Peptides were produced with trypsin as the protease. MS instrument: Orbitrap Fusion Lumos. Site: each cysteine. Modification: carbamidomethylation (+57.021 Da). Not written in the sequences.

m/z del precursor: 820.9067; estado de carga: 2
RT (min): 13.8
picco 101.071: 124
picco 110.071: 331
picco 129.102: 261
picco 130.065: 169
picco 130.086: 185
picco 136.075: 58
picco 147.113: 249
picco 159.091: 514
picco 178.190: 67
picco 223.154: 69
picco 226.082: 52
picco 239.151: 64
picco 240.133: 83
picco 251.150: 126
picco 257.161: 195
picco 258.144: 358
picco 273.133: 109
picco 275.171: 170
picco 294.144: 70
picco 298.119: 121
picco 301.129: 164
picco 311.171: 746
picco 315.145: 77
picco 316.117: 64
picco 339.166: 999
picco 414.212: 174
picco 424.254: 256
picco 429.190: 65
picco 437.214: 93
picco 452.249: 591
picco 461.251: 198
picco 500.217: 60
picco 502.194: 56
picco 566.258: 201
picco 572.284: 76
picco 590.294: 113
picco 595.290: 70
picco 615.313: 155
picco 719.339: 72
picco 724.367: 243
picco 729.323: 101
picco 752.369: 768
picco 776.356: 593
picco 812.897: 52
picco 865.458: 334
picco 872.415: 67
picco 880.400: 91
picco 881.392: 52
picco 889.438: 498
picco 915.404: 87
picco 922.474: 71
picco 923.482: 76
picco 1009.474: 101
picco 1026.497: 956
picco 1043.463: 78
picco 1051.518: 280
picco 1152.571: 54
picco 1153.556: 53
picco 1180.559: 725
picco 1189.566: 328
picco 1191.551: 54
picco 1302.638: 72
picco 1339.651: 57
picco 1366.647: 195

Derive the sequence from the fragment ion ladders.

Precursor: m/z 820.9067; charge: 2+; neutral mass: 1639.799 Da.

y ladder (C-terminus first), start = water + proton (19.018):
y1 147.113: +128.095 = K
y2 275.171: +128.058 = Q
y3 461.251: +186.080 = W
y4 590.294: +129.043 = E
y5 719.339: +129.045 = E
y6 776.356: +57.017 = G
y7 889.438: +113.082 = L/I
y8 1026.497: +137.059 = H
y9 1189.566: +163.069 = Y
y10 1302.638: +113.072 = L/I
Remainder from the last y ion to MH+: 338.17 = a gap of unknown composition

Reading the b ions from the N-terminus, with a proton (1.007) as the start:
b 226.082: +225.075 = a gap of unknown composition
b 339.166: +113.084 = L/I
b 452.249: +113.083 = L/I
b 615.313: +163.064 = Y
b 752.369: +137.056 = H
b 865.458: +113.089 = L/I
b 922.474: +57.016 = G
b 1051.518: +129.044 = E
b 1180.559: +129.041 = E
b 1366.647: +186.088 = W
Difference between MH+ less water and the last b ion: 256.15 = a mass that would fit K + Q

What the steps support is <225.075>LLYHLGEEWQK; they leave the rest open. L is written for L/I.

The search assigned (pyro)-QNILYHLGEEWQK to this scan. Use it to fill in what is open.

225.075 Da is (pyro)-QN, whose residues add up to 225.075.
Calculated mass 1639.799 Da; observed 1639.799 Da.

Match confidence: 0.99
Fragment assignments:
101.071 imm. Q
110.071 imm. H
129.102 y1-H2O
130.086 y1-NH3
136.075 imm. Y
147.113 y1
159.091 imm. W
223.154 HL-CO internal
226.082 b2
251.150 HL internal
257.161 y2-H2O
258.144 y2-NH3
273.133 YH-CO internal
275.171 y2
301.129 YH internal
311.171 a3
315.145 WQ internal
339.166 b3
414.212 LYH internal
424.254 a4
437.214 HLGE internal
452.249 b4
461.251 y3
502.194 GEEW internal
572.284 y4-H2O
590.294 y4
595.290 y9++
615.313 b5
719.339 y5
752.369 b6
776.356 y6
865.458 b7
872.415 y7-NH3
889.438 y7
922.474 b8
923.482 b8 isotope
1009.474 y8-NH3
1026.497 y8
1051.518 b9
1152.571 a10
1180.559 b10
1189.566 y9
1302.638 y10
1366.647 b11